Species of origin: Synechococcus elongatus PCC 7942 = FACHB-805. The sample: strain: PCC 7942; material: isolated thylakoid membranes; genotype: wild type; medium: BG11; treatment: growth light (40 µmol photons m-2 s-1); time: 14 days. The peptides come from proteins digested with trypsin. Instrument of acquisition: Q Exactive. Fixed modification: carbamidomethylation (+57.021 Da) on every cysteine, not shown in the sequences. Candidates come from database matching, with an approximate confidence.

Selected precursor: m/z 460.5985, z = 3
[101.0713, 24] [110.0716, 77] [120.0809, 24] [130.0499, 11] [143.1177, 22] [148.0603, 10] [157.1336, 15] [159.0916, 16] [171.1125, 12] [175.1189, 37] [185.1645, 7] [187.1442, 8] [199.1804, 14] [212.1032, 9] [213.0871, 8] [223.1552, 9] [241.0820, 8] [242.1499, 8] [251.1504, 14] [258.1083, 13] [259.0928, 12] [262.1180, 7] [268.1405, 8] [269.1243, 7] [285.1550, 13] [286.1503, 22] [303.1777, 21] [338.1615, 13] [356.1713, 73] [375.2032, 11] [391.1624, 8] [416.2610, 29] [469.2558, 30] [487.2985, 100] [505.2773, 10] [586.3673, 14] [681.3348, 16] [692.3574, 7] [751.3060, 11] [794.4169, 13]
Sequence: AFHLPDLVAIQR
Chance of being right: 99%
Also possible: none
Formula: C64H102N18O16
Intensity explained: 73%
Cleavages seen: 8 of 11
Specificity: one end was not made by the enzyme
Order not fixed by the main ion series: A1-H3, P5-D6
Marked peaks: 101.0713 imm Q, 110.0716 imm H, 120.0809 imm F, 143.1177 internal VA-CO, 171.1125 internal VA, 175.1189 y1, 213.0871 internal PD, 223.1552 internal HL-CO, 242.1499 internal IQ, 251.1504 internal HL, 286.1503 y2-NH3, 303.1777 y2, 338.1615 b3-H2O, 356.1713 b3, 416.2610 y3, 469.2558 b4, 487.2985 y4, 586.3673 y5, 681.3348 b6, 794.4169 b7